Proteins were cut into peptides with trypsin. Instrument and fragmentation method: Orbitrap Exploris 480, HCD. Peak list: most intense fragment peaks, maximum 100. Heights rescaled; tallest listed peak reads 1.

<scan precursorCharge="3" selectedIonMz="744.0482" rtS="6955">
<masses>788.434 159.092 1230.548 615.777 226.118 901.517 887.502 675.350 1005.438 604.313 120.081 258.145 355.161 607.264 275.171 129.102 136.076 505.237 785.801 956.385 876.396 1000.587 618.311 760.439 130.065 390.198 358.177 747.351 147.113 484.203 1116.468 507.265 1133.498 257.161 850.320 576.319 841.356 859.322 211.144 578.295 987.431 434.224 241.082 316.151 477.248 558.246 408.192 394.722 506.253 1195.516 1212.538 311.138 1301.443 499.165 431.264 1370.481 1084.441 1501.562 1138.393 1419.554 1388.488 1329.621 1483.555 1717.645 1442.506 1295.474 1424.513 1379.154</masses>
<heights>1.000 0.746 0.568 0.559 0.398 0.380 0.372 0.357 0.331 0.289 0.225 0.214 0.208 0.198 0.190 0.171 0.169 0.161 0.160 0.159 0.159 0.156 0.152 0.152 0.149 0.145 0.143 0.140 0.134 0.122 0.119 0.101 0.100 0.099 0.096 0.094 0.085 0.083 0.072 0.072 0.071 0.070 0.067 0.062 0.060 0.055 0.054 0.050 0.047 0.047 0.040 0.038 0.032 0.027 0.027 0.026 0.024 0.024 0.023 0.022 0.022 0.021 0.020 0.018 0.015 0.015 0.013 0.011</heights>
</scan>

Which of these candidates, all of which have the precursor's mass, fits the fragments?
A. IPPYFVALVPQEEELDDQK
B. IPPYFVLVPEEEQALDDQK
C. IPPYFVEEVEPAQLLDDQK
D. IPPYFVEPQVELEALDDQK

A - IPPYFVALVPQEEELDDQK.

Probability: 0.99
Assignments:
* 147.11 = y1
* 275.17 = y2
* 390.20 = y3
* 618.31 = y5
* 747.35 = y6
* 876.40 = y7
* 1005.44 = y8
* 1133.50 = y9
* 1230.55 = y10
* 615.78 = y10^2
* 1329.62 = y11
* 211.14 = b2
* 788.43 = b7
* 901.52 = b8
* 1000.59 = b9
* 129.10 = y1-H2O
* 257.16 = y2-H2O
* 258.15 = y2-NH3
* 987.43 = y8-H2O
* 1116.47 = y9-NH3
* 558.25 = y9-H2O^2
* 1212.54 = y10-H2O
* 607.26 = y10-NH3^2
* 760.44 = a7
* 226.12 = internal PQ
* 311.14 = internal YF
* 355.16 = internal PQE
* 358.18 = internal PPY
* 408.19 = internal PYF
* 431.26 = internal FVAL
* 484.20 = internal PQEE
* 578.30 = internal PYFVA
* 604.31 = internal PPYFV
* 675.35 = internal PPYFVA
* 120.08 = imm F
* 136.08 = imm Y